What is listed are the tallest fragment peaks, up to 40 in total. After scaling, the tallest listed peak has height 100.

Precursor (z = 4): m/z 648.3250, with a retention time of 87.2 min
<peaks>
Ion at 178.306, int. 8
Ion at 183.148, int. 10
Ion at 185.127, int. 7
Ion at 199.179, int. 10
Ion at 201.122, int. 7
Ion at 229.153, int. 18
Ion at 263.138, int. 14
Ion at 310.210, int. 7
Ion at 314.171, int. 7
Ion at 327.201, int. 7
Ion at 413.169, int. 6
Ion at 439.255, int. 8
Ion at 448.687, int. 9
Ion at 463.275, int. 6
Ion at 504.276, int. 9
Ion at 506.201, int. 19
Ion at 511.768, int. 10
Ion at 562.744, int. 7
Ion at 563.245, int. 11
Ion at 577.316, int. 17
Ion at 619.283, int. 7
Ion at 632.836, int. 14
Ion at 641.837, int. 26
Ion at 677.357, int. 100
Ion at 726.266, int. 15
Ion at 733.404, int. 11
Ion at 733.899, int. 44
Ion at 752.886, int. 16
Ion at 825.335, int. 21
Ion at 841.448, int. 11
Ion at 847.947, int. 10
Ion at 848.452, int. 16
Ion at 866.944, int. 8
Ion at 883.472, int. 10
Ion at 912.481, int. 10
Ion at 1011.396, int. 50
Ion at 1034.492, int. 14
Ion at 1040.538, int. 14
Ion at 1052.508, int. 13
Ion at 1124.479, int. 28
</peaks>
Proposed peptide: SNHEEEVADLLAQ[+0.9840]IQASHITVER, 98%
Mods: deamidation on Q13
Calculated mass: 2589.2671 Da
Precursor mass error: +1.5 ppm
Intensity explained: 75%
Protein match: Neurofilament medium polypeptide (NEFM, P07197)
Taxon: Homo sapiens
Peak assignments:
m/z 185.127: internal LA
m/z 201.122: internal TV
m/z 314.171: internal LAQ[+0.9840]
m/z 413.169: b7²⁺
m/z 448.687: b8²⁺
m/z 504.276: y4
m/z 506.201: b9²⁺
m/z 511.768: y9-H2O²⁺
m/z 562.744: b10²⁺
m/z 577.316: y10²⁺
m/z 619.283: b11²⁺
m/z 632.836: y11-H2O²⁺
m/z 641.837: y11²⁺
m/z 677.357: y12²⁺
m/z 726.266: b6
m/z 733.899: y13²⁺
m/z 825.335: b7
m/z 841.448: y7
m/z 847.947: y15²⁺
m/z 848.452: y15²⁺+i
m/z 883.472: y16²⁺
m/z 912.481: y8
m/z 1011.396: b9
m/z 1040.538: y9
m/z 1124.479: b10

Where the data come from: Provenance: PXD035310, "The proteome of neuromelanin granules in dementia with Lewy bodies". Source species: Homo sapiens. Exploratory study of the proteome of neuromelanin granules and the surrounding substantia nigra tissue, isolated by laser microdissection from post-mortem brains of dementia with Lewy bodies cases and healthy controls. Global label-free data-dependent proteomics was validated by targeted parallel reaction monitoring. The digesting enzyme was trypsin. Spectra from Orbitrap Fusion Lumos, fragmentation method HCD.